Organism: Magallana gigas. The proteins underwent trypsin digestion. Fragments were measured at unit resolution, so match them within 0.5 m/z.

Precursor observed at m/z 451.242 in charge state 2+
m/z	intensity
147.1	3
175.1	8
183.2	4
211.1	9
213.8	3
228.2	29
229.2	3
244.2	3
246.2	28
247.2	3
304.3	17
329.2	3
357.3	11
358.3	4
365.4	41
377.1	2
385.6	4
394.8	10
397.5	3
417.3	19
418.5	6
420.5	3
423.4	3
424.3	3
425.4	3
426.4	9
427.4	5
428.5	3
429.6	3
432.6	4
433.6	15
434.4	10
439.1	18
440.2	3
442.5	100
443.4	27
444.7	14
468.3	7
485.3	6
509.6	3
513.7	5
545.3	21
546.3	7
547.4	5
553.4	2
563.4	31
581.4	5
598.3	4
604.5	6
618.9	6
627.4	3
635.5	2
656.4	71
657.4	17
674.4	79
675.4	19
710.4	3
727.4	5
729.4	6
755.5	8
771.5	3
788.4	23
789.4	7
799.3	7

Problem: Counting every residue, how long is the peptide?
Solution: 7 residues long.

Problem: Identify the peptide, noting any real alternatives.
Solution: INEQIER
Certainty: 98%

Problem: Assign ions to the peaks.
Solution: 442.5 [prec-H2O++], 674.4 [y(5)], 228.2 [b(2)], 788.4 [y(6)], 545.3 [y(4)], 675.4 [y(5) iso1], 417.3 [y(3)], 304.3 [y(2)], 357.3 [b(3)], 394.8 [y(6)++], 211.1 [b(2)-NH3], 175.1 [y(1)], 546.3 [y(4) iso1], 468.3 [b(4)-NH3], 789.4 [y(6) iso1], 485.3 [b(4)], 418.5 [y(3) iso1], 727.4 [b(6)], 581.4 [b(5)-NH3], 598.3 [b(5)], 710.4 [b(6)-NH3], 771.5 [y(6)-NH3], 329.2 [a(3)]